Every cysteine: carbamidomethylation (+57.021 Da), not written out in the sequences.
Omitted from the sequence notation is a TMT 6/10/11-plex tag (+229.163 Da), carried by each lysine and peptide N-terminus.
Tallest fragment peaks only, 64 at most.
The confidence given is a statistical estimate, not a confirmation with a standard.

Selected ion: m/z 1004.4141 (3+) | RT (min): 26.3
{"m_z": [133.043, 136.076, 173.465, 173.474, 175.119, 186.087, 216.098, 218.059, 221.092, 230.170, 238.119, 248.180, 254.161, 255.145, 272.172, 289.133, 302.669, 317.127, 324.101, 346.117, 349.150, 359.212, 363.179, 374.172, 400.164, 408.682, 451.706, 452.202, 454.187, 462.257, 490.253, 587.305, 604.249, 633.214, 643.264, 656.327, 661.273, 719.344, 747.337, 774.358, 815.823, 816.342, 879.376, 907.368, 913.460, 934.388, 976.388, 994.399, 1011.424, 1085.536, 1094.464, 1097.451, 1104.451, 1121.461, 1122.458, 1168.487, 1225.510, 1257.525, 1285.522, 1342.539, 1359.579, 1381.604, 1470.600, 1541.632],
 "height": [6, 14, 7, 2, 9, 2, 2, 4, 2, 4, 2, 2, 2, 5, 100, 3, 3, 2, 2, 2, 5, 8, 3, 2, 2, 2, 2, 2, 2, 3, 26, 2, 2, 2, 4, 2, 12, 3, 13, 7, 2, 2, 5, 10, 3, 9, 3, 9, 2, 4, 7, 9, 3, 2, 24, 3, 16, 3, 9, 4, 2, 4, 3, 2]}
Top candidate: EMPCCSQYGQCGVGAYCLGGCDPR
Assignment confidence: 99%
Monoisotopic mass: 3010.2162 Da
Error: +1.4 ppm
Intensity explained: 87%
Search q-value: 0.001
From protein: Putative cell wall protein (CTHT_0072510, G0SFX7)
Species: Chaetomium thermophilum
Peak labels: 133.043 is C(cam) immonium | 136.076 is Y immonium | 175.119 is y1 | 186.087 is GQ internal | 216.098 is SQ internal | 218.059 is CG internal | 221.092 is YG internal | 230.170 is cleaved tag | 254.161 is y2-18 | 255.145 is y2-17 | 272.172 is y2 | 317.127 is CGV internal | 324.101 is YC internal | 346.117 is GQC internal | 349.150 is QYG internal | 359.212 is b1 | 462.257 is a2 | 490.253 is b2 | 587.305 is b3 | 604.249 is y5 | 633.214 is PCCSQ internal | 643.264 is y6-18 | 661.273 is y6 | 719.344 is a4 | 747.337 is b4 | 774.358 is y7 | 879.376 is a5 | 907.368 is b5 | 934.388 is y8 | 976.388 is b6-18 | 994.399 is b6 | 1094.464 is a7 | 1097.451 is y9 | 1104.451 is b7-18 | 1122.458 is b7 | 1168.487 is y10 | 1225.510 is y11 | 1257.525 is a8 | 1285.522 is b8 | 1342.539 is b9 | 1381.604 is y13 | 1470.600 is b10 | 1541.632 is y14

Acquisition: Source organism: Thermochaetoides thermophila. Proteins were cut into peptides with trypsin. Mass spectrometer Q Exactive Plus, fragmentation HCD.